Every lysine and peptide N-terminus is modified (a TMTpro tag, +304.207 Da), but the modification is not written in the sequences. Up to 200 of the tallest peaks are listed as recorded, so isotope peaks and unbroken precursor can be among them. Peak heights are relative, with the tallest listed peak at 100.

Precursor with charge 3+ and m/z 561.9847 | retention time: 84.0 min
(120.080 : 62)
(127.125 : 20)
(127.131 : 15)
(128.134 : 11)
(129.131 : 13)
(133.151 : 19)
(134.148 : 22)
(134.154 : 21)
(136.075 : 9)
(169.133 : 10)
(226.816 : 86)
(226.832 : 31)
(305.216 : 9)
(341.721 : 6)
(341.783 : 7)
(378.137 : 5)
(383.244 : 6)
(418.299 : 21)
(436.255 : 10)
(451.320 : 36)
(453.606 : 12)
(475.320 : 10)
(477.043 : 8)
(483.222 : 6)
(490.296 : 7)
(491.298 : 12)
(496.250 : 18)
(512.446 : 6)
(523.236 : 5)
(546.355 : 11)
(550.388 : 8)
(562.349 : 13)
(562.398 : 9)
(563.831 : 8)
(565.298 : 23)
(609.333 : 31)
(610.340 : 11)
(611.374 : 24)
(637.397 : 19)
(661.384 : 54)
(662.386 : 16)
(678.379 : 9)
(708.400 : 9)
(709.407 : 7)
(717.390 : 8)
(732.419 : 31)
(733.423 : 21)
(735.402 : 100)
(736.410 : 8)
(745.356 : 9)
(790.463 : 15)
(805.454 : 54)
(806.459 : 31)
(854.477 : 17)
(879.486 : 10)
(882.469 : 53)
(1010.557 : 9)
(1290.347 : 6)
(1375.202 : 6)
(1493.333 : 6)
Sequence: LQDAFPVLYTGR (prob. 99%)
Molecular formula: C72[13C]7H123N17[15N]2O21
Monoisotopic mass: 1682.9316 Da
Explained intensity: 46%
Backbone bonds with an ion: 8 of 11
Observed mass: 1682.932 Da
What each peak is: 496.250 y4; 609.333 y5 +L; 708.400 y6 +V; 805.454 y7 +P; 418.299 b1 +L; 546.355 b2 +Q; 661.384 b3 +D; 732.419 b4 +A; 879.486 b5 +F; 120.080 imm F; 136.075 imm Y; 305.216 cleaved tag; 127.125 tag reporter; 127.131 tag reporter; 128.134 tag reporter; 129.131 tag reporter; 133.151 tag reporter; 134.148 tag reporter; 134.154 tag reporter; 610.340 y5 iso1; 662.386 b3 iso1; 709.407 y6 iso1; 733.423 b4 iso1; 806.459 y7 iso1

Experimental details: The digest was prepared with trypsin. MS used: Orbitrap Fusion Lumos.